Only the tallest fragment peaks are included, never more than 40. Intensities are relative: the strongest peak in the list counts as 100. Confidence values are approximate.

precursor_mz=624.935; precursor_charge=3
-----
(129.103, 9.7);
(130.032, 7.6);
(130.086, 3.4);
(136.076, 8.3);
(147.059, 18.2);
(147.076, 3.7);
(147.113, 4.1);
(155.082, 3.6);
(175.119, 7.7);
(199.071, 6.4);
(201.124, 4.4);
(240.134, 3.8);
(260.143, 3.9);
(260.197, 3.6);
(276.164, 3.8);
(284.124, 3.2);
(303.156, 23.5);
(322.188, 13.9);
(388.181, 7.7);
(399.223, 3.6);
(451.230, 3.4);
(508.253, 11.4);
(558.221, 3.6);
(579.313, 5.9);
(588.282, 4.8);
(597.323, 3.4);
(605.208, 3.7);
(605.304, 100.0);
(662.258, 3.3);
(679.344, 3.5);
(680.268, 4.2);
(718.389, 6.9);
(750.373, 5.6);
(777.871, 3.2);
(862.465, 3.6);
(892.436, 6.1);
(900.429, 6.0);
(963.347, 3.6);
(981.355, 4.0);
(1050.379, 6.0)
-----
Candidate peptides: {"QFTC[+71.0371]EN[+0.9840]GEC[+71.0371]IPGEFR": "90%"}
Modifications: propionamide on C4, deamidation on N6 and propionamide on C9
Elemental formula: C79H117N21O28S2
Monoisotopic mass: 1871.7818 Da
Matched intensity: 59%
Backbone bonds with an ion: 8 of 14
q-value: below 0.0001
Protein match: Low-density lipoprotein receptor-related protein 2 (LRP2, F1N6H1)
Organism: Bos taurus
Neutral mass: 1871.783 Da
Residues the ladder does not order: Q1-E5, N6-E8
Marked peaks: 175.119 -> y1 | 322.188 -> y2 | 451.230 -> y3 | 508.253 -> y4 | 605.304 -> y5 | 303.156 -> y5++ | 718.389 -> y6 | 892.436 -> y7 | 680.268 -> b5 | 981.355 -> b8 | 588.282 -> y5-NH3 | 662.258 -> b5-H2O | 963.347 -> b8-H2O | 155.082 -> PG internal | 284.124 -> PGE internal

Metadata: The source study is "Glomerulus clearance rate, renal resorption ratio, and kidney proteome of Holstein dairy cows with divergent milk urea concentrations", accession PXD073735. In terms of species, the sample is from Bos taurus. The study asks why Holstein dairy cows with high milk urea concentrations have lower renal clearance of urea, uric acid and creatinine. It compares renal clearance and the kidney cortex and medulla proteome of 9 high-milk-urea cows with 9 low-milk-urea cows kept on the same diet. Experimental condition: strain: German Holstein; material: kidney cortex and medulla; medium: total mixed ration, 15% crude protein. The digestion used trypsin. Acquisition was done on Q Exactive HF.